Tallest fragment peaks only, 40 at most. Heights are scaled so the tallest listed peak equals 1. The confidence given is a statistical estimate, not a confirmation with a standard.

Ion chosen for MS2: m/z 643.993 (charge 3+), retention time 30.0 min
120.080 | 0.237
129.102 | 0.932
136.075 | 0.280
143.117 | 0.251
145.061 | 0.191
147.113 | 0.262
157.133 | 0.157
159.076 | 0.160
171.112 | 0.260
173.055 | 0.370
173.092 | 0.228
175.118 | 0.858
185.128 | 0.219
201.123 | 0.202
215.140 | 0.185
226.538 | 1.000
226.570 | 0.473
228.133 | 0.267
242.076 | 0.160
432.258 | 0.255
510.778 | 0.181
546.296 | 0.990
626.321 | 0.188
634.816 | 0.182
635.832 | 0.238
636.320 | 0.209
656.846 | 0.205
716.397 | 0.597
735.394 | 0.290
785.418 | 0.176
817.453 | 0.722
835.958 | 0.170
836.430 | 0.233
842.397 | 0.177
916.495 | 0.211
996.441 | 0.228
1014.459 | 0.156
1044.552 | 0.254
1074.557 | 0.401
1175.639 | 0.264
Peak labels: 175.12 y1 +R | 432.26 y4 +ASV | 546.30 y5 +N | 716.40 y7 +AV | 817.45 y8 +T | 1175.64 y12 | 656.85 y13++ +H | 785.42 y16++ +TGV | 835.96 y17++ +T | 173.06 b2 +DG | 1014.46 b11 | 242.08 b3-H2O | 996.44 b11-H2O | 145.06 a2 | 143.12 int. AV-CO | 159.08 int. TG | 171.11 int. AV | 173.09 int. TA | 201.12 int. TV
Peptide: DGSTTGVHTGTVTAVNASVR (0.99)
Formula: C78H132N26O31
Monoisotopic mass: 1928.9552 Da
Bonds covered: 11 of 19

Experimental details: Conditions of this sample: material: tomb wall material. Proteolysis was carried out with trypsin. Source instrument: Orbitrap Exploris 480.